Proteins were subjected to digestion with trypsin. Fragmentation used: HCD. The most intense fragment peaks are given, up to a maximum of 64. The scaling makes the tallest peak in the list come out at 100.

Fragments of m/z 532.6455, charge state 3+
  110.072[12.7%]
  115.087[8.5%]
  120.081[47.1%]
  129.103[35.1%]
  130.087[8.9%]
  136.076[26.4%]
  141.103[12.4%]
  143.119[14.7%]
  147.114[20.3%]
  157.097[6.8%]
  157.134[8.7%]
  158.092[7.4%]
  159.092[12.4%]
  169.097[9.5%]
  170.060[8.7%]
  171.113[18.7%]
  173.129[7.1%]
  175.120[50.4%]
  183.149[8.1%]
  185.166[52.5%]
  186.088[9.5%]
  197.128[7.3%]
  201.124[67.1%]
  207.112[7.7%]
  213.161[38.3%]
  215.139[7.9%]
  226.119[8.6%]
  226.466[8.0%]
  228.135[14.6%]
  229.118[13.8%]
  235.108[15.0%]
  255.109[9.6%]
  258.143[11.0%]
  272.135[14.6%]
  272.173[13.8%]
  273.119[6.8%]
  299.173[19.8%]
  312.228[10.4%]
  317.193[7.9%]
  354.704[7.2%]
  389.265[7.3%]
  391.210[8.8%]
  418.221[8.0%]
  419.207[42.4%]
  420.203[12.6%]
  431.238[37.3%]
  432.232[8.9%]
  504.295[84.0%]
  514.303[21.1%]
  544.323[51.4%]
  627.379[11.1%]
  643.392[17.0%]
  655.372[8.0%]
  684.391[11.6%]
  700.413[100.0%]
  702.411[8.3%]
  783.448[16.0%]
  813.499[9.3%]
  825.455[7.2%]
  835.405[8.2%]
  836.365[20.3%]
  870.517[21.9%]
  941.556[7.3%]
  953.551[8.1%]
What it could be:
1. IVVAGAGSAGIGVLNAAR (99%)
PTMs: none | Chemical formula: C69H122N22O21 | Mass error: -0.5 ppm | Share of listed intensity explained: 39% | Neutral mass: 1594.915 Da | Order not shown by the fragments: I1-V2, A4-S8
Peak labels:
y7 700.413
a2 185.166
y5 544.323
y1 175.120
b2 213.161
y4 431.238
y9 870.517
int. LNA 299.173
y6 643.392
int. VAG 228.135
b3 312.228
int. GAG 186.088
y8 813.499
b12 953.551
y3 317.193
y1-NH3 158.092
y10 941.556
int. GAGS 273.119